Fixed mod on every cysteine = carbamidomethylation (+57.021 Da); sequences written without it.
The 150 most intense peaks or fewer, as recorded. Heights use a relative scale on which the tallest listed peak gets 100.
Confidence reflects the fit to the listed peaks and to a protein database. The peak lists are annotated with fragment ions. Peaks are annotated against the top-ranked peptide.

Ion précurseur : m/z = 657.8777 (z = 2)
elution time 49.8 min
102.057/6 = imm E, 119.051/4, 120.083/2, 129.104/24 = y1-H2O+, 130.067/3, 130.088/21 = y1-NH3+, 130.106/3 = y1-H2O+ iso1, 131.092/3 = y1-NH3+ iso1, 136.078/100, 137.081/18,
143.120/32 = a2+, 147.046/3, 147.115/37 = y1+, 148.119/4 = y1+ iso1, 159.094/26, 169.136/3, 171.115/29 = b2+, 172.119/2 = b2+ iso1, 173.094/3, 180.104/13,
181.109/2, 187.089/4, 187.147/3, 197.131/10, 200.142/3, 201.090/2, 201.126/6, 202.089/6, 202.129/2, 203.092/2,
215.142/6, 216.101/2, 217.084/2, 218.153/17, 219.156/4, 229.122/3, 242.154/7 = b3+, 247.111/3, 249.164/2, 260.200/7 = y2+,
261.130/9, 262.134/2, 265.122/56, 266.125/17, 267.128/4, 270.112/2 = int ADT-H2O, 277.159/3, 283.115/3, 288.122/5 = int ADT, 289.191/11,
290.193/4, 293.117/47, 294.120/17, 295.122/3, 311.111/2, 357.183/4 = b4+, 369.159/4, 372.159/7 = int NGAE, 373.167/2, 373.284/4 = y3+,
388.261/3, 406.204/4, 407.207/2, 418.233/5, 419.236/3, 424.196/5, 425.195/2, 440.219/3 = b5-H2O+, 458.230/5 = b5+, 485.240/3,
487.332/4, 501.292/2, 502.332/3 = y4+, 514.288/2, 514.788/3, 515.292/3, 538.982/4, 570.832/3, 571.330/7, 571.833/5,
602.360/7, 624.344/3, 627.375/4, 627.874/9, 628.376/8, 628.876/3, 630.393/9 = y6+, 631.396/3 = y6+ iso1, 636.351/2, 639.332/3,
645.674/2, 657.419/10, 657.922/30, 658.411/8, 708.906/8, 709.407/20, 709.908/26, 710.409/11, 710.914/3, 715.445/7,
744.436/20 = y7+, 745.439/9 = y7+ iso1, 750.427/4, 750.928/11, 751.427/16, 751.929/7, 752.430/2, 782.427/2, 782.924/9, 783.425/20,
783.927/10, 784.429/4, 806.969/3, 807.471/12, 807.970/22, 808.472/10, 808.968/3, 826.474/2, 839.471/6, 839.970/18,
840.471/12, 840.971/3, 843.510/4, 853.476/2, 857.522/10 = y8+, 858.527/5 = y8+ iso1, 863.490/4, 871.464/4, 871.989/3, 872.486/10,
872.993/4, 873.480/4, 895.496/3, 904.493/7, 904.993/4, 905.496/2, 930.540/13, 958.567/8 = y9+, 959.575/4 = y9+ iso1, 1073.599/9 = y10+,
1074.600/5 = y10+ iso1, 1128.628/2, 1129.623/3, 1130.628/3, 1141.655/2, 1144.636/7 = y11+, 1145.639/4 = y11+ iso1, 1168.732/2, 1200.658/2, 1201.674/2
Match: GLADTINGAEIIK (0.99)
Mods: none | Calculated mass: 1313.7191 Da | Precursor mass error: +16.5 ppm | Intensity explained: 24% | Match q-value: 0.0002 | Protein match: Pyrrolidone-carboxylate peptidase (pcp, A0AAW8RAI6) | Organism: Carnobacterium divergens | Precursor neutral mass: 1313.741 Da
Probably mixed in: EAWSQIDVQLK (2+, m/z 658.86): b2+ 201.090, y3+ 388.261, y4+ 487.332, y5+ 602.360, y6+ 715.445, y7+ 843.510, y8+ 930.540

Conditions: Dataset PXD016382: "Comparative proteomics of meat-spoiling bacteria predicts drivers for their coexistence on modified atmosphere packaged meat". The sample: material: bacterial cells; medium: meat simulation medium; time: exponential growth phase. The digestion used trypsin. Instrument = Q Exactive HF-X; fragmentation = HCD.